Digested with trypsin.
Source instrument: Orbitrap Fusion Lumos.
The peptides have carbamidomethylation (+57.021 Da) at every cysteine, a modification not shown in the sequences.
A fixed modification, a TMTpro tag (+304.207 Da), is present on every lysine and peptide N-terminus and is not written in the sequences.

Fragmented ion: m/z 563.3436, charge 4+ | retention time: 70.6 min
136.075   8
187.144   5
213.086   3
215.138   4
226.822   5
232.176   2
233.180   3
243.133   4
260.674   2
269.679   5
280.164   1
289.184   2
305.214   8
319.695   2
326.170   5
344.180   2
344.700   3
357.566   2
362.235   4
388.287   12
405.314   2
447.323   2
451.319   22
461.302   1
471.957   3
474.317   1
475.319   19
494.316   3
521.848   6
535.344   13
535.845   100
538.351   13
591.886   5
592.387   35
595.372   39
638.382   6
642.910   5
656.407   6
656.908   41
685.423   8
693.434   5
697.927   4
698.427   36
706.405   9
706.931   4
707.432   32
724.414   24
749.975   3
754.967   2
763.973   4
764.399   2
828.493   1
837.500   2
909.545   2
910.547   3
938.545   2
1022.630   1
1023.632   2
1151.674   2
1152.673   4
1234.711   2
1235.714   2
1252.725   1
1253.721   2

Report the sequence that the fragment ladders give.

The precursor appears at m/z 563.3436 with charge 4+; its neutral mass is 2249.345 Da.

The y ladder begins at 19.018 (water plus a proton) and is read from the C-terminus:
y1 451.319: +432.301 = K(+304.21)
y2 538.351: +87.032 = S
y3 595.372: +57.021 = G
y4 724.414: +129.042 = E
y5 837.500: +113.086 = L/I
y6 938.545: +101.045 = T
MH+ - last y ion: 1311.81 = a stretch that the mass alone does not identify

Here is the b series, read from the N-terminus and starting from a proton (1.007):
b1 362.235: +361.228 = G with the terminal +304.21
b2 475.319: +113.084 = L/I
b3 638.382: +163.063 = Y

Across the two ladders, b 638.382 to the complement of y 938.545: 674.43 = a stretch that the mass alone does not identify

Partial sequence: GLY[674.43]TLEGSK. L stands for leucine or isoleucine, which have the same mass.

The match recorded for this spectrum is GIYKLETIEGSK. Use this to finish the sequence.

K[TMTpro]LE accounts for the 674.43 gap (calc. 674.429).
Total: 2249.345 Da calculated, 2249.345 Da from the precursor.

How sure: confident
Marked peaks:
Y immonium: 136.075
int. TI-CO: 187.144
int. TI: 215.138
int. LE: 243.133
y2-H2O++: 260.674
y2++: 269.679
y3-H2O++: 289.184
tag ion: 305.214
int. LET-H2O: 326.170
int. LET: 344.180
b1+: 362.235
a2+: 447.323
y1+: 451.319
b2+: 475.319
b4++: 535.845
y2+: 538.351
b5++: 592.387
y3+: 595.372
b3+: 638.382
b6++: 656.908
b7-H2O++: 698.427
y4-H2O+: 706.405
b7++: 707.432
y4+: 724.414
b8-H2O++: 754.967
b8++: 763.973
b9++: 828.493
y5+: 837.500
y6+: 938.545